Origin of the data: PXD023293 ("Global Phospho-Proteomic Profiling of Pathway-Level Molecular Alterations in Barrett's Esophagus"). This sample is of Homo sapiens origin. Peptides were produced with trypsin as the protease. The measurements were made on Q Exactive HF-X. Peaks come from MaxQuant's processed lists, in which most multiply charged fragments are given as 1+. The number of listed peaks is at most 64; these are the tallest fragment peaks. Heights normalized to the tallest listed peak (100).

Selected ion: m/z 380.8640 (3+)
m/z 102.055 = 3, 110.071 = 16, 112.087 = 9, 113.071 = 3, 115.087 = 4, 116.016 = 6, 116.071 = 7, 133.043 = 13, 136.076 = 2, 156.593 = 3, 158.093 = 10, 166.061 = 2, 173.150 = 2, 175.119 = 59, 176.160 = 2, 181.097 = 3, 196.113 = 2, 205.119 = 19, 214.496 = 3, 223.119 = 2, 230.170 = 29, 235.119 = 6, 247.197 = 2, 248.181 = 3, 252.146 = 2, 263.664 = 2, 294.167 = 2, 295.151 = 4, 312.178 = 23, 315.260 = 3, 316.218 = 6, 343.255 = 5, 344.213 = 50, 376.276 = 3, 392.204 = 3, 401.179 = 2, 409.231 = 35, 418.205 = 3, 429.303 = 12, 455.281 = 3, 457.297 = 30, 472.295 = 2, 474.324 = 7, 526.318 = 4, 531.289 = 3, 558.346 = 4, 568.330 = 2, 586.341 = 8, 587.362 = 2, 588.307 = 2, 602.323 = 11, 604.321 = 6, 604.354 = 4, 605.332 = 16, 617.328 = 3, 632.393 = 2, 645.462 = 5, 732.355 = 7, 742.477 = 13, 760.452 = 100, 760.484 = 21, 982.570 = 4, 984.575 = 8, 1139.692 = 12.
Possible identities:
1. [+229.1629]-NLC[+57.0215]DPHR (98%)
Mods: a TMT 6/10/11-plex tag on the N-terminus and carbamidomethylation on C3
Precursor mass error: -0.6 ppm
Explained intensity: 52%
Bonds covered: 6 of 6
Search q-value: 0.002
Taxon: Homo sapiens
Measured neutral mass: 1139.570 Da
Fragment matches:
m/z 102.055 = 3 none, 110.071 = 16 imm(H), 112.087 = 9 imm(R-NH3), 113.071 = 3 none, 115.087 = 4 none, 116.016 = 6 none, 116.071 = 7 none, 133.043 = 13 imm(C(cam)), 136.076 = 2 none, 156.593 = 3 y2++, 158.093 = 10 y1-NH3, 166.061 = 2 none, 173.150 = 2 none, 175.119 = 59 y1, 176.160 = 2 none, 181.097 = 3 none, 196.113 = 2 none, 205.119 = 19 y3++, 214.496 = 3 none, 223.119 = 2 none, 230.170 = 29 whole tag, 235.119 = 6 int PH, 247.197 = 2 none, 248.181 = 3 none, 252.146 = 2 none, 263.664 = 2 none, 294.167 = 2 y2-H2O, 295.151 = 4 y2-NH3, 312.178 = 23 y2, 315.260 = 3 none, 316.218 = 6 a1, 343.255 = 5 none, 344.213 = 50 b1, 376.276 = 3 none, 392.204 = 3 y3-NH3, 401.179 = 2 none, 409.231 = 35 y3, 418.205 = 3 none, 429.303 = 12 a2, 455.281 = 3 none, 457.297 = 30 b2, 472.295 = 2 none, 474.324 = 7 none, 526.318 = 4 none, 531.289 = 3 none, 558.346 = 4 none, 568.330 = 2 none, 586.341 = 8 none, 587.362 = 2 none, 588.307 = 2 none, 602.323 = 11 none, 604.321 = 6 none, 604.354 = 4 none, 605.332 = 16 none, 617.328 = 3 b3, 632.393 = 2 none, 645.462 = 5 none, 732.355 = 7 b4, 742.477 = 13 none, 760.452 = 100 none, 760.484 = 21 none, 982.570 = 4 none, 984.575 = 8 none, 1139.692 = 12 none.